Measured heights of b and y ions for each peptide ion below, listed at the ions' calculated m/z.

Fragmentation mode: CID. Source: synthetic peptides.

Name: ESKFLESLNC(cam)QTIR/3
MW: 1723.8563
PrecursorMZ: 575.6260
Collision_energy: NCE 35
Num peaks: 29
175.119 15 y1
259.158 2 y4(2+)
288.203 19 y2
339.174 21 y5(2+)
345.177 2 b3
389.251 34 y3
396.195 72 y6(2+)
452.737 26 y7(2+)
467.748 26 b8(2+)
496.253 49 y8(2+)
517.309 43 y4
524.769 15 b9(2+)
560.774 23 y9(2+)
604.784 9 b10(2+)
605.329 13 b5
617.316 4 y10(2+)
668.814 6 b11(2+)
677.340 64 y5
690.851 9 y11(2+)
719.338 9 b12(2+)
734.372 13 b6
754.898 6 y12(2+)
775.880 13 b13(2+)
791.383 100 y6
821.404 11 b7
904.467 4 y7
934.488 13 b8
991.499 4 y8
1048.531 2 b9

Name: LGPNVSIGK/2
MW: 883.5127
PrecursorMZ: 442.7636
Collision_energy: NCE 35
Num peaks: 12
171.113 3 b2
204.134 3 y2
317.218 2 y3
357.711 100 y7(2+)
386.222 11 y8(2+)
404.250 8 y4
481.277 2 b5
503.319 3 y5
617.362 2 y6
681.393 1 b7
714.414 11 y7
771.436 9 y8

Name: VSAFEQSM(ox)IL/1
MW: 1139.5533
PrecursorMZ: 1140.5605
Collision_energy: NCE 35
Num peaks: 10
405.213 1 b4
607.312 5 y5
662.314 7 b6
736.355 4 y6
749.346 4 b7
883.423 5 y7
896.382 27 b8
954.460 6 y8
1009.466 100 b9
1041.492 1 y9